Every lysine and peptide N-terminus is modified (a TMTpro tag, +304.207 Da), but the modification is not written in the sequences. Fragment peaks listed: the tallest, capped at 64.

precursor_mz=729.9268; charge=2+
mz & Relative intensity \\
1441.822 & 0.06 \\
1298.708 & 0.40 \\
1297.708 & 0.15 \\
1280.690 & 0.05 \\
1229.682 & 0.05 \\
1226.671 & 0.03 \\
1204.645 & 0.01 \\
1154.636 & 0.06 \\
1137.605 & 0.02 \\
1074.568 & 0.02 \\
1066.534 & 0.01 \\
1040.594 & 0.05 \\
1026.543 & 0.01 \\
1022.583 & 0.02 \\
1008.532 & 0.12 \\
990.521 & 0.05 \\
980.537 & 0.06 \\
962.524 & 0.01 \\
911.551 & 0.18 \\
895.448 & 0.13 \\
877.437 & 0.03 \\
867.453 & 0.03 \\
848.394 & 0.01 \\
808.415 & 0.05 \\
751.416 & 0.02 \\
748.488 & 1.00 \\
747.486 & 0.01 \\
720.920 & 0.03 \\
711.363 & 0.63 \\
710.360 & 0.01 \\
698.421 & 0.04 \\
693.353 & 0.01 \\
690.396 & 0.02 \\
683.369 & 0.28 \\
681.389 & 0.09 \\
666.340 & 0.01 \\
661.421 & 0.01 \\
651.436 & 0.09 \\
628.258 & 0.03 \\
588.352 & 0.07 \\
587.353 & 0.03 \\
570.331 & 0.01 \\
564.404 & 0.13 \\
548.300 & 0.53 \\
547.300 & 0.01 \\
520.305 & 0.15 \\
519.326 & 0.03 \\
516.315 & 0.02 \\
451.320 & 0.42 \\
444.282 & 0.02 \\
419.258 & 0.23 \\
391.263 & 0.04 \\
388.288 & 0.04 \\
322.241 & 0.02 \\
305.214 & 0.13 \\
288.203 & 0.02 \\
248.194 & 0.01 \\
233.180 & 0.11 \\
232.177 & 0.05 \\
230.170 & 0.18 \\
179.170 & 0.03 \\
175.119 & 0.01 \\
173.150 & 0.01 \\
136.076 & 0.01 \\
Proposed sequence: NEYPSIK
Estimated confidence: almost certain, 99%
Competing matches: none in contention
Matched intensity: 71%
Bond coverage: 6 of 6
Source protein: NPC intracellular cholesterol transporter 2 (Npc2, Q9Z0J0)
Residues: 117-123
Species: Mus musculus
Neutral mass: 1457.839 Da
Residues the ladder does not order: none
Ion assignments:
748.488,y4
711.363,b3
548.300,b2
451.320,y1
683.369,a3
419.258,b1
911.551,y5
520.305,a2
564.404,y2
305.214,tag ion
895.448,b5
1008.532,b6
651.436,y3
980.537,a6
1040.594,y6
990.521,b6-H2O
808.415,b4
391.263,a1
877.437,b5-H2O
867.453,a5
720.920,p-H2O²⁺
1022.583,y6-H2O
693.353,b3-H2O
136.076,immonium Y

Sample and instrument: Biological source: Mus musculus. Experimental condition: strain: C57BL/6J; genotype: wild type; mixed in run: ages 6, 15, 24 and 30 months. The digest was prepared with trypsin. The experiment used Orbitrap Fusion Lumos as its mass spectrometer.